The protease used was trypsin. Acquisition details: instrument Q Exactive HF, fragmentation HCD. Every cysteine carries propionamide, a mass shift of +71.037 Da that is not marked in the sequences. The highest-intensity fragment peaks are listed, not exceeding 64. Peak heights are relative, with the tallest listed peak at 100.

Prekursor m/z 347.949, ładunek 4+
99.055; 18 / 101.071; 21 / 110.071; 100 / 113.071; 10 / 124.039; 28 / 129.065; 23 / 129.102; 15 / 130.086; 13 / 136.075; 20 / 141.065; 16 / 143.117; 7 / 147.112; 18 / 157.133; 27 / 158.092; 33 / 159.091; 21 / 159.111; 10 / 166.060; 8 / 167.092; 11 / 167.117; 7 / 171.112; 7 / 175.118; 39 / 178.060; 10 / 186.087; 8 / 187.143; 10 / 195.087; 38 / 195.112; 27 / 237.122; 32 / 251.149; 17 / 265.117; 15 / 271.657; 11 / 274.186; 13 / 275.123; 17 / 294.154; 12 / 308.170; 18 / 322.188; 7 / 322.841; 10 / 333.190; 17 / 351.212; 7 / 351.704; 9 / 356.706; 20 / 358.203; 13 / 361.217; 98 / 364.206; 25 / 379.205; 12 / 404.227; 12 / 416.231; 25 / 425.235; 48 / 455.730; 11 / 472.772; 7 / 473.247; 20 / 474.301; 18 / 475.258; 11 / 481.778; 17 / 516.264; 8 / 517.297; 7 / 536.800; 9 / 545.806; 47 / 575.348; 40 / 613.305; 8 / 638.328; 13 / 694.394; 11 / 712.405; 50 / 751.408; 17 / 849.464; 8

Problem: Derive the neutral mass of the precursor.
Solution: Applying (m/z − 1.00728) × 4 yields 1387.767 Da.

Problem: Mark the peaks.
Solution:
y1 +R 175.12
y2 +V 274.19
y3 +S 361.22
y4 +I 474.30
y5 +T 575.35
y6 +H 712.41
y6(2+) 356.71
y7 +H 849.46
y7(2+) 425.24
y8(2+) +I 481.78
y9(2+) +A 517.30
y10(2+) +G 545.81
y10(3+) 364.21
b2 +NA 186.09
y6-H2O 694.39
y7-H2O(2+) 416.23
y8-H2O(2+) 472.77
y10-H2O(2+) 536.80
a2 158.09
int. GA-CO 101.07
int. GA 129.07
int. LG-CO 143.12
int. LG 171.11
int. IH 251.15
int. HH 275.12
int. AIH 322.19
int. GAIH 379.21
imm. H 110.07

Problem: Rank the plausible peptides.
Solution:
- NALGAIHHTISVR (prob. 0.99)
Likely interfering peptide: VGHLYAAWK, 3+, precursor 348.86. Ions: y1 147.11, b3 294.15, y2 333.19, y3 404.23, y5 638.33, y6 751.41